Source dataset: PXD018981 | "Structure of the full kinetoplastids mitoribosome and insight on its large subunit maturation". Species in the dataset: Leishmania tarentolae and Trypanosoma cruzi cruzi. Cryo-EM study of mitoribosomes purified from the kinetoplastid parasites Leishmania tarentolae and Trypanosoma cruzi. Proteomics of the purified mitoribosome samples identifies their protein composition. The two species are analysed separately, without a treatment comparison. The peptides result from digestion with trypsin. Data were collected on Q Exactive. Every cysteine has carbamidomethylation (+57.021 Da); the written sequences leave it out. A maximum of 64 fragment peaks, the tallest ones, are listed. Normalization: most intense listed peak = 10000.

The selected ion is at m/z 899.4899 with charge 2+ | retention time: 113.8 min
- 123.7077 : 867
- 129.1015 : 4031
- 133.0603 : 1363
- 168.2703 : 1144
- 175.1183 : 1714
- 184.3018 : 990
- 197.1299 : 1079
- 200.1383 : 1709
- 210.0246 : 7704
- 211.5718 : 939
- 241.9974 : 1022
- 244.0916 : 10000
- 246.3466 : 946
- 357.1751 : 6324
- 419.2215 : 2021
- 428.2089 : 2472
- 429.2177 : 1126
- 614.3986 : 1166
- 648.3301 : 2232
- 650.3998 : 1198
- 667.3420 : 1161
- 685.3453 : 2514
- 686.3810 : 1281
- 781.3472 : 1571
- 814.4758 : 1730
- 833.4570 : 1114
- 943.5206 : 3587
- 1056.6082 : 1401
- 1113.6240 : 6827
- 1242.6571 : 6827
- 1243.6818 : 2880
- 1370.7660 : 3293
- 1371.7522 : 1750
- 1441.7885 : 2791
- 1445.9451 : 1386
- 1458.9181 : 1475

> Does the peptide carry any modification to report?
No.

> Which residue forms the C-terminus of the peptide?
It is arginine (R).

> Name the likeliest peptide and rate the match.
DQLAKEGIEAEVINLR
Confidence in the match: secure, 99%
Also possible: none

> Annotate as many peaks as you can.
175.1183 y_1 | 200.1383 internal AK | 244.0916 b_2 | 357.1751 b_3 | 419.2215 b_8-18^2 | 428.2089 b_4 | 614.3986 y_5 | 667.3420 b_6-18 | 685.3453 b_6 | 814.4758 y_7 | 833.4570 y_15-17^2 | 943.5206 y_8 | 1056.6082 y_9 | 1113.6240 y_10 | 1242.6571 y_11 | 1370.7660 y_12 | 1441.7885 y_13

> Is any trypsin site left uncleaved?
Missed after K5; count 1.

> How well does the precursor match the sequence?
By calculation the m/z is 899.4889, which means an error of +1.1 ppm.

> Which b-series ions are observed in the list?
b2, b3, b4 and b6.